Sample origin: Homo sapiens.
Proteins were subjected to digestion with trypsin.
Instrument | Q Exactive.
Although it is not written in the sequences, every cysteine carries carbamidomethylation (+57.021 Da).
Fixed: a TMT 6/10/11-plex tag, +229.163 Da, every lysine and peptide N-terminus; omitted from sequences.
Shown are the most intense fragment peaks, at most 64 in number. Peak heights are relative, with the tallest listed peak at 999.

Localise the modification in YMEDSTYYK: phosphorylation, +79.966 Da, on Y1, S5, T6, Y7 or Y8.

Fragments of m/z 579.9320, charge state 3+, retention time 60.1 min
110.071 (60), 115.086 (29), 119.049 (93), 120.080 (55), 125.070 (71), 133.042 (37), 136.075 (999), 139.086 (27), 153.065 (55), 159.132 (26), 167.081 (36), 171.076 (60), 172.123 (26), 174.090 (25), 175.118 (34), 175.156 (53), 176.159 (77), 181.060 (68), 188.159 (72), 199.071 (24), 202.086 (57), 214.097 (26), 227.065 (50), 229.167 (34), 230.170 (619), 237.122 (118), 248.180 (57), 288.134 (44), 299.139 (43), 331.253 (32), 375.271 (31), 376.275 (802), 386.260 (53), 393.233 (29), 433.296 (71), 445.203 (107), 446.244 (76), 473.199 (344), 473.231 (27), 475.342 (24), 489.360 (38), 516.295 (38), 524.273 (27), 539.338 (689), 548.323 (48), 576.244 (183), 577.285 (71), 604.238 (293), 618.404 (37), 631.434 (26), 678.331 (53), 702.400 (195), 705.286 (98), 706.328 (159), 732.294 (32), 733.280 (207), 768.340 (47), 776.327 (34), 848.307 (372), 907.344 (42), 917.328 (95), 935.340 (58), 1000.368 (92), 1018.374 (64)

site: Y1 | peptide: Y[Phospho]MEDSTYYK. b1 at 473.199, b2 at 604.238 and b4 at 848.307 can be explained by Y1 but not by S5. The ion evidence from b1 at 473.199, b2 at 604.238 and b4 at 848.307 matches a modified Y1 and not a modification on T6. Looking at b1 at 473.199, b2 at 604.238 and b4 at 848.307, the match is with Y1, not with Y7.

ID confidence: high, 99%
Ion assignments: 136.075 -> imm. Y | 230.170 -> intact tag | 376.275 -> y1 | 445.203 -> a1 | 473.199 -> b1 | 539.338 -> y2 | 576.244 -> a2 | 604.238 -> b2 | 702.400 -> y3 | 705.286 -> a3 | 733.280 -> b3 | 848.307 -> b4 | 907.344 -> a5 | 917.328 -> b5-H2O | 935.340 -> b5 | 1018.374 -> b6-H2O